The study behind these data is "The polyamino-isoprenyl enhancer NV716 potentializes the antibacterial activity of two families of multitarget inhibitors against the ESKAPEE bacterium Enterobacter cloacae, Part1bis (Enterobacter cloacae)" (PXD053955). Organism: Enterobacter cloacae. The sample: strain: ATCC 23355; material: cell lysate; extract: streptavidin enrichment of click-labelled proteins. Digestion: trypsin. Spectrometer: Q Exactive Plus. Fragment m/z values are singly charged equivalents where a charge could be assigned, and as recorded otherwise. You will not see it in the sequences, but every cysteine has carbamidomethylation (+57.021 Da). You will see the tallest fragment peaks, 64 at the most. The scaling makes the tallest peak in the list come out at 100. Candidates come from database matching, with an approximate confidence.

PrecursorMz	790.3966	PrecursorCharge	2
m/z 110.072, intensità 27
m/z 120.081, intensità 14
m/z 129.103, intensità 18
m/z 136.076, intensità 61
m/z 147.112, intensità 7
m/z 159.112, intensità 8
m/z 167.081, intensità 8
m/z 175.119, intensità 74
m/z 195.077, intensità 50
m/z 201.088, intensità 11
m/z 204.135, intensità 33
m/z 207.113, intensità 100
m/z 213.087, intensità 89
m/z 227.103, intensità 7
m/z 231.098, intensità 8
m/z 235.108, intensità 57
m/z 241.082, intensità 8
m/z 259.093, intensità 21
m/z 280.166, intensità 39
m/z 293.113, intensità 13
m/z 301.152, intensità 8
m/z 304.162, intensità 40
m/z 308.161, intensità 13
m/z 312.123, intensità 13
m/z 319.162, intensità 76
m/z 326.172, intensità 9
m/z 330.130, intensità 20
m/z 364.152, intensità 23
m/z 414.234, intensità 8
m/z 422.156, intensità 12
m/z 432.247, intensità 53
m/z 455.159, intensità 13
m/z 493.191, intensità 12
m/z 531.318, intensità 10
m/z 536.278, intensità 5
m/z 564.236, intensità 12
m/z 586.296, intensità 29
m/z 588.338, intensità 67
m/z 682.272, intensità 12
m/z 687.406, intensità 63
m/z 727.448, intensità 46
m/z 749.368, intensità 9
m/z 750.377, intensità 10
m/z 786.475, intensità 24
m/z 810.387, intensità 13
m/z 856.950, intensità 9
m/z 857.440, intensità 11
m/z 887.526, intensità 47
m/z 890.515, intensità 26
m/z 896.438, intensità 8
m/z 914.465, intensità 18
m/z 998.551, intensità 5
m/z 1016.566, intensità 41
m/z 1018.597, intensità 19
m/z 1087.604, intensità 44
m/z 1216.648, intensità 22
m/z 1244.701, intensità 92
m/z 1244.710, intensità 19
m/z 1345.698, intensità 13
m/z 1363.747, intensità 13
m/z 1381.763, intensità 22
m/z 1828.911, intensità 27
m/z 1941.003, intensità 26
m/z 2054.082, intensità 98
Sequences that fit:
- AYEEAETVVGVIN(deam)GK 0.99
Elemental formula: C69H110N16O26 | Precursor error: +0.6 ppm | Protein: 30S ribosomal protein S1 (rpsA, A0A144M1H7) | Position in protein: 101-115
Marked peaks:
- 147.112: y1+
- 204.135: y2+
- 319.162: y3+
- 432.247: y4+
- 531.318: y5+
- 588.338: y6+
- 687.406: y7+
- 786.475: y8+
- 887.526: y9+
- 1016.566: y10+
- 1087.604: y11+
- 1216.648: y12+
- 1345.698: y13+
- 235.108: b2+
- 364.152: b3+
- 493.191: b4+
- 564.236: b5+
- 129.103: y1-H2O+
- 301.152: y3-H2O+
- 414.234: y4-H2O+
- 998.551: y10-H2O+
- 207.113: a2+
- 201.088: internal EA
- 213.087: internal ET-H2O
- 231.098: internal ET
- 241.082: internal EE-H2O
- 259.093: internal EE
- 293.113: internal YE
- 312.123: internal EEA-H2O
- 330.130: internal EEA
- 422.156: internal YEE
- 136.076: Y immonium